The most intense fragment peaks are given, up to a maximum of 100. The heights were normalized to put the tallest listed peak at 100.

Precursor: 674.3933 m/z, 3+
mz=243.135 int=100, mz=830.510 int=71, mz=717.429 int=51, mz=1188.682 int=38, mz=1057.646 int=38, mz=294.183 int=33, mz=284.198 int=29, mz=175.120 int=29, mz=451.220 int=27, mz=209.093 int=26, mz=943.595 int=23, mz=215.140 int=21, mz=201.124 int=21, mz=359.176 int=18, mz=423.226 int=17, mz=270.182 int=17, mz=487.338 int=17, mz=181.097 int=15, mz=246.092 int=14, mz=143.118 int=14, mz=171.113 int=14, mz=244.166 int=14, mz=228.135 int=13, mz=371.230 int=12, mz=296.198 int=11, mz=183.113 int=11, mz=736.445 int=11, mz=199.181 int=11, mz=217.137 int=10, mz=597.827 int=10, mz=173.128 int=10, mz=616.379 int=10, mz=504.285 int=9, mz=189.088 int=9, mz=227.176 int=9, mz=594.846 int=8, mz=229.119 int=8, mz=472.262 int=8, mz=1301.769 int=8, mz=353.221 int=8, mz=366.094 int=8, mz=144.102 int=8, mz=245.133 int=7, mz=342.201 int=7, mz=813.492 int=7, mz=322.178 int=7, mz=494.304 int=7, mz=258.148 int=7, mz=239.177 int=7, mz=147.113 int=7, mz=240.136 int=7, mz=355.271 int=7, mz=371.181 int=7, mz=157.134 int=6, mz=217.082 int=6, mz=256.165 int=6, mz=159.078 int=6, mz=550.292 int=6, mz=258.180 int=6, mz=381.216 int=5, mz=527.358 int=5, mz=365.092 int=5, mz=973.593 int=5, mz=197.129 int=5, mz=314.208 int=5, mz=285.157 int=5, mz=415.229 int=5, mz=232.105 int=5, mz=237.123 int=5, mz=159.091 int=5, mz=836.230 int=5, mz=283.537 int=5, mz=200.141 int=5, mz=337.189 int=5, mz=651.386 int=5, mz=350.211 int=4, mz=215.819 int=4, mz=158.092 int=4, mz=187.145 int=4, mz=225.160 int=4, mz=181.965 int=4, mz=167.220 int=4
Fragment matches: 143.118 -> GL-28 internal, 158.092 -> y_1-17, 171.113 -> GL internal, 175.120 -> y_1, 181.097 -> a_2, 187.145 -> LT-28 internal, 197.129 -> LT-18 internal, 199.181 -> LI-28 internal, 200.141 -> y_3-17^2, 201.124 -> EV-28 internal, 209.093 -> b_2, 215.140 -> LT internal, 217.137 -> IM-28 internal, 227.176 -> LI internal, 228.135 -> NI internal, 229.119 -> EV internal, 243.135 -> LE internal, 245.133 -> IM internal, 246.092 -> MN internal, 270.182 -> VGL internal, 284.198 -> GLI internal, 294.183 -> a_3, 322.178 -> b_3, 342.201 -> LEV internal, 350.211 -> y_6-18^2, 359.176 -> IMN internal, 423.226 -> a_4, 451.220 -> b_4, 472.262 -> LIMN internal, 487.338 -> y_4, 550.292 -> b_5, 594.846 -> y_10^2, 616.379 -> y_5, 651.386 -> y_11^2, 717.429 -> y_6, 736.445 -> y_13^2, 813.492 -> y_7-17, 830.510 -> y_7, 943.595 -> y_8, 1057.646 -> y_9, 1188.682 -> y_10, 1301.769 -> y_11
Call: [-17.0265]-QPLEVGLIMNILTEAIKR
Certainty: 99%
Chemical formula: C91H157N23O26S; Theoretical neutral mass: 2020.1391 Da; Intensity explained: 75%; Bonds covered: 13 of 17; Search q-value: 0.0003; From protein: Rubrerythrin diiron-binding domain-containing protein (KsCSTR_37640, Q1Q650); Order not shown by the fragments: Q1-P2, G6-L7, A15-K17

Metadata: Species listed for the study: Candidatus Kuenenia stuttgartensis and Candidatus Brocadia sapporoensis. Sample conditions: material: enrichment culture biomass. Proteins were cut into peptides with trypsin. For these measurements the instrument was Q Exactive and fragmentation was done by HCD.